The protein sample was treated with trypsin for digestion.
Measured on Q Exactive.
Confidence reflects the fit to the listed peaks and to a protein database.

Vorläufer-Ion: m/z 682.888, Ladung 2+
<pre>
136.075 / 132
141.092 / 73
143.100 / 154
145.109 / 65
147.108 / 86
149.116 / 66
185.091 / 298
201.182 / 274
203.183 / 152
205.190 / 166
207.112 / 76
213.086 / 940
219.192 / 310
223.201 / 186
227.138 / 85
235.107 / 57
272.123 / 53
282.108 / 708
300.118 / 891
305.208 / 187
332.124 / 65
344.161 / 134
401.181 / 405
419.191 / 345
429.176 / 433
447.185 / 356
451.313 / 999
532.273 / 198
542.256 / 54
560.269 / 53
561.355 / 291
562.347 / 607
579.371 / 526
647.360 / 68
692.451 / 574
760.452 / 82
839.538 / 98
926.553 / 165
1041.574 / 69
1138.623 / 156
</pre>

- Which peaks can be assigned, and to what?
  451.313 = y1; 300.118 = internal PDS; 282.108 = internal PDS-H2O; 562.347 = y2-NH3; 692.451 = y3; 579.371 = y2; 447.185 = internal PDSF; 561.355 = y2-H2O; 305.208 = intact tag; 926.553 = y5; 1138.623 = y7; 227.138 = b2; 1041.574 = y6; 560.269 = internal PDSFI

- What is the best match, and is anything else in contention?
  [Acetyl]-ALPDSFIQK[iTRAQ8plex] 99%

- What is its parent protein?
  Pyruvate kinase (S4TBE7), residues 13 to 21; number of other genes with the same peptide: 1.